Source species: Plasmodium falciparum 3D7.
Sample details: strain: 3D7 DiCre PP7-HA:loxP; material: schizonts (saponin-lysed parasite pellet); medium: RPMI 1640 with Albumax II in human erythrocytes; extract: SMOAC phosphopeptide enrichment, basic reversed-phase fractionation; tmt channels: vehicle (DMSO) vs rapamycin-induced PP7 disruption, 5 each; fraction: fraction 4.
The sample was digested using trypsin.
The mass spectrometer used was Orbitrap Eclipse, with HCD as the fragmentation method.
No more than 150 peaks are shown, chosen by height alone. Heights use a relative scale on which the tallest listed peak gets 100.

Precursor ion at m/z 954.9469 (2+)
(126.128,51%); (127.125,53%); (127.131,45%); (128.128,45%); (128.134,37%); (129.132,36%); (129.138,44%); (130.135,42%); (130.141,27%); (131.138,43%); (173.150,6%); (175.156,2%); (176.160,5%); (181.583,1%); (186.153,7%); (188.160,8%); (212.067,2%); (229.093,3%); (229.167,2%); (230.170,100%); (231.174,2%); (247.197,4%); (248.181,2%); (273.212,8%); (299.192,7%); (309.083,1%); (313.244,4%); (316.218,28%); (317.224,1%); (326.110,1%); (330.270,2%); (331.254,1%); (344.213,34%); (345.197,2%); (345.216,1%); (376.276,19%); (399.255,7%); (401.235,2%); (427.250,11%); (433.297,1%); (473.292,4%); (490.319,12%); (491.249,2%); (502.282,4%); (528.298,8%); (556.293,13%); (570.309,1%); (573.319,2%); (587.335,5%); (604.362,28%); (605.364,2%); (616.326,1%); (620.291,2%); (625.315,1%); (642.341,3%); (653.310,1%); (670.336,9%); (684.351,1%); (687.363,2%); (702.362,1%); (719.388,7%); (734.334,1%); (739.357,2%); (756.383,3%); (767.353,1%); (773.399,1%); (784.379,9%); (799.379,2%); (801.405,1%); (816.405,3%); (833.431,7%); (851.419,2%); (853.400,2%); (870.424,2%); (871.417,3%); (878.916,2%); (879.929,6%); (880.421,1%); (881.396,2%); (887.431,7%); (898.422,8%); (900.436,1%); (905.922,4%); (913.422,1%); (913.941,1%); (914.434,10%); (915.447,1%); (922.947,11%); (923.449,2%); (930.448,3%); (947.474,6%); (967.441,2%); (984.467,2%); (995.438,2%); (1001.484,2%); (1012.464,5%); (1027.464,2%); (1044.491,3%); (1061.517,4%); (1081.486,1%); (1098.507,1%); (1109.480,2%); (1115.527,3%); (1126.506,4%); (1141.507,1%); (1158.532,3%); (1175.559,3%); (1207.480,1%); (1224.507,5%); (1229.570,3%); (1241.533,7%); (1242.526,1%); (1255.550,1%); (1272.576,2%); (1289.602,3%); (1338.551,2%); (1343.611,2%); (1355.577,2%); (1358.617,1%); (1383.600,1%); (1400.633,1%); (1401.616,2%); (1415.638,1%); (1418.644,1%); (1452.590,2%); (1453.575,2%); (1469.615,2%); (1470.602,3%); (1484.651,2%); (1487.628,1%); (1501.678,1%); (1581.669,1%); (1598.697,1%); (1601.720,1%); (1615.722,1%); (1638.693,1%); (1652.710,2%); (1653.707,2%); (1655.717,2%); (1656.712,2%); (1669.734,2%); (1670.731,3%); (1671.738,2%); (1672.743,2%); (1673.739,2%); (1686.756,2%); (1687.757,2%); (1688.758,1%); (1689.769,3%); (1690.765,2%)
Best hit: (+229.16)-NM(+15.99)ENNNNNDNNK(+229.16)
Confidence in the match: very strong, 99%
Alternative assignments: none found
Modifications: a TMT 6/10/11-plex tag on the N-terminus, oxidation on M2 and a TMT 6/10/11-plex tag on K12; Elemental formula: C68[13C]8H123N23[15N]2O30S; Theoretical neutral mass: 1907.8797 Da; Intensity explained: 77%; Cleavages seen: 11 of 11; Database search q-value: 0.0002; Source protein: 26S protease regulatory subunit 8, putative (PF3D7_1248900, Q8I4U5); Protein's organism: Plasmodium falciparum; Order not fixed by the main ion series: none
Peaks accounted for:
| m/z | ion |
|---|---|
| 126.128 | reporter |
| 127.125 | reporter |
| 127.131 | reporter |
| 128.128 | reporter |
| 128.134 | reporter |
| 129.132 | reporter |
| 129.138 | reporter |
| 130.135 | reporter |
| 130.141 | reporter |
| 131.138 | reporter |
| 230.170 | cleaved tag |
| 231.174 | cleaved tag iso1 |
| 316.218 | a1 |
| 317.224 | a1 iso1 |
| 344.213 | b1 |
| 345.216 | b1 iso1 |
| 376.276 | y1 |
| 427.250 | b2-CH4SO |
| 473.292 | y2-NH3 |
| 490.319 | y2 |
| 491.249 | b2 |
| 556.293 | b3-CH4SO |
| 587.335 | y3-NH3 |
| 604.362 | y3 |
| 605.364 | y3 iso1 |
| 620.291 | b3 |
| 670.336 | b4-CH4SO |
| 702.362 | y4-NH3 |
| 719.388 | y4 |
| 734.334 | b4 |
| 784.379 | b5-CH4SO |
| 816.405 | y5-NH3 |
| 833.431 | y5 |
| 898.422 | b6-CH4SO |
| 922.947 | prec-CH4SO²⁺ |
| 923.449 | prec-CH4SO²⁺ iso1 |
| 930.448 | y6-NH3 |
| 947.474 | y6 |
| 1012.464 | b7-CH4SO |
| 1044.491 | y7-NH3 |
| 1061.517 | y7 |
| 1126.506 | b8-CH4SO |
| 1158.532 | y8-NH3 |
| 1175.559 | y8 |
| 1241.533 | b9-CH4SO |
| 1242.526 | b9-CH4SO iso1 |
| 1272.576 | y9-NH3 |
| 1289.602 | y9 |
| 1355.577 | b10-CH4SO |
| 1400.633 | y10-H2O |
| 1401.616 | y10-NH3 |
| 1418.644 | y10 |
| 1469.615 | b11-CH4SO |
| 1501.678 | y11-CH4SO |